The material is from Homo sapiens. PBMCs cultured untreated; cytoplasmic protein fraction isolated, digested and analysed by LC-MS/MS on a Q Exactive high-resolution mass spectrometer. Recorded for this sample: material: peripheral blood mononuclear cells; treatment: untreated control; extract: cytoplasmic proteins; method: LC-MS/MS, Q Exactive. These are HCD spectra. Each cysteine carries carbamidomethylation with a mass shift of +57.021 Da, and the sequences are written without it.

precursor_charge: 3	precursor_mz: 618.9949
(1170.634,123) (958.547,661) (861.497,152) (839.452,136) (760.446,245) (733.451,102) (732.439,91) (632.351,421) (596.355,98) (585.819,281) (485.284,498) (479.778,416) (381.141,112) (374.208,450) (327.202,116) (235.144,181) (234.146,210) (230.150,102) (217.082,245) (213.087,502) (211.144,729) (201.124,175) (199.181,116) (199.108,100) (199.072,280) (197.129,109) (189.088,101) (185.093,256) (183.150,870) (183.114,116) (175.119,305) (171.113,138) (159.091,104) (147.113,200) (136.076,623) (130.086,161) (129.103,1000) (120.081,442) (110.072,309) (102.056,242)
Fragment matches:
175.119 → y1 +R
485.284 → y4 +PVN
632.351 → y5 +F
760.446 → y6 +K
861.497 → y7 +T
958.547 → y8 +P
479.778 → y8++
1170.634 → y10 +PD
585.819 → y10++
211.144 → b2 +PL
374.208 → b3 +Y
183.150 → a2
171.113 → internal PT-CO
185.093 → internal PD-CO
197.129 → internal VP
199.108 → internal PT
213.087 → internal PD
230.150 → internal TK
327.202 → internal PTK
120.081 → Imm-F
136.076 → Imm-Y
Call: PLYVPDPDPTKFPVNR, very strong, 99%
Molecular formula: C87H131N21O24
Calculated mass: 1853.9676 Da
Error: -2.5 ppm
Backbone bonds with an ion: 9 of 15